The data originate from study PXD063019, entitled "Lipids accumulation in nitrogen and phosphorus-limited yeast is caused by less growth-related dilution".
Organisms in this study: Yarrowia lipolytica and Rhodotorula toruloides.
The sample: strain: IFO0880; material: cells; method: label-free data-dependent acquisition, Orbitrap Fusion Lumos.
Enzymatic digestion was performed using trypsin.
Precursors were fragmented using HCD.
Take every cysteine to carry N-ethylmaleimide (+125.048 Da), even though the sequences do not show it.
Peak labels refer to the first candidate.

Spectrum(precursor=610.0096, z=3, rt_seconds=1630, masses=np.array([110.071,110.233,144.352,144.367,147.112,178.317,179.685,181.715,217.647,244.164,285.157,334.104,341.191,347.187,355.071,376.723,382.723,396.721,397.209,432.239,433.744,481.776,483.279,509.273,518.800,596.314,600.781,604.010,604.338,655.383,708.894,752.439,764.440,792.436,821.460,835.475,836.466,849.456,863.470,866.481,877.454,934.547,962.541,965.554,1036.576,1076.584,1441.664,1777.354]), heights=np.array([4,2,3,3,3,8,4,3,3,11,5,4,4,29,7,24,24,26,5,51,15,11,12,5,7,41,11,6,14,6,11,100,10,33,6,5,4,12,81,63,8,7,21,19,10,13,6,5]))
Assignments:
147.112,y1
244.164,y2
655.383,y6
752.439,y7
376.723,y7^2
866.481,y8
433.744,y8^2
965.554,y9
483.279,y9^2
1036.576,y10
518.800,y10^2
836.466,y17^2
596.314,b6
347.187,b7^2
792.436,b8
396.721,b8^2
863.470,b9
432.239,b9^2
962.541,b10
481.776,b10^2
1076.584,b11
708.894,b14^2
849.456,y8-NH3
764.440,a8
835.475,a9
934.547,a10
604.010,parent-H2O^3
604.338,parent-NH3^3
285.157,AVN internal
341.191,PSR internal
509.273,PSGPVA internal
Call: RPTPSGPVAVNPSRPAPK
Confidence: very high
Runners-up: none in contention
Modified residues: none | Chemical formula: C80H134N26O23 | Calculated monoisotopic mass: 1827.0115 Da | Precursor mass error: -2.5 ppm | Intensity explained: 86% | Backbone bonds with an ion: 11 of 17 | Measured neutral mass: 1827.007 Da | Stretches of unproven order: P2-G6, S13-R14, P15-A16